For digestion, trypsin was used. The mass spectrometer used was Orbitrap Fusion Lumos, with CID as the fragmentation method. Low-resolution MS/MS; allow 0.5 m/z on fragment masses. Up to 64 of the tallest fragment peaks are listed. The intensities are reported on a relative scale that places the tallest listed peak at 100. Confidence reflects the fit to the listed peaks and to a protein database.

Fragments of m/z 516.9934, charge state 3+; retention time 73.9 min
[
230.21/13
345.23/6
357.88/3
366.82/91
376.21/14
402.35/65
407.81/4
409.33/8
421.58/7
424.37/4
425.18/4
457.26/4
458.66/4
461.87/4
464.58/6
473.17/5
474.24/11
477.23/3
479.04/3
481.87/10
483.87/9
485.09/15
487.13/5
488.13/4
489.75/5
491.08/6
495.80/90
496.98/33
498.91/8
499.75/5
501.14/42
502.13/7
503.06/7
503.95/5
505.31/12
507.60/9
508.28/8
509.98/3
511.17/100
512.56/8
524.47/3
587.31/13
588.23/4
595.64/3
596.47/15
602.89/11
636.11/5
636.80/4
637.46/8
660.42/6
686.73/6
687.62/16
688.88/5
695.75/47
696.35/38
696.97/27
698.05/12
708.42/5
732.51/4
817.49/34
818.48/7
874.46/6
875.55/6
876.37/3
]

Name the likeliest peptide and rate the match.
[+229.1629]-DK[+229.1629]DSIRK[+229.1629]
ID confidence: fairly high, 85%
Could also be: another sequence or form, very low, 15%

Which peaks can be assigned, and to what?
345.23 is b1, 366.82 is y4++, 376.21 is y1, 402.35 is y6+++, 409.33 is b3++, 424.37 is y5++, 511.17 is p-H2O+++, 587.31 is b6++, 602.89 is y6++, 732.51 is y4, 817.49 is b3, 818.48 is b3 iso1

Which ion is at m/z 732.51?
At m/z 732.51: y4, corresponding to the last 4 residues (SIRK), charge 1+.

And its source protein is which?
NADH dehydrogenase [ubiquinone] 1 alpha subcomplex subunit 9, mitochondrial (Ndufa9, Q5BK63), residues 112 to 118.

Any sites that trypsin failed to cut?
After K2 and R6; 2 in total.

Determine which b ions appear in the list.
b1, b3 and b6.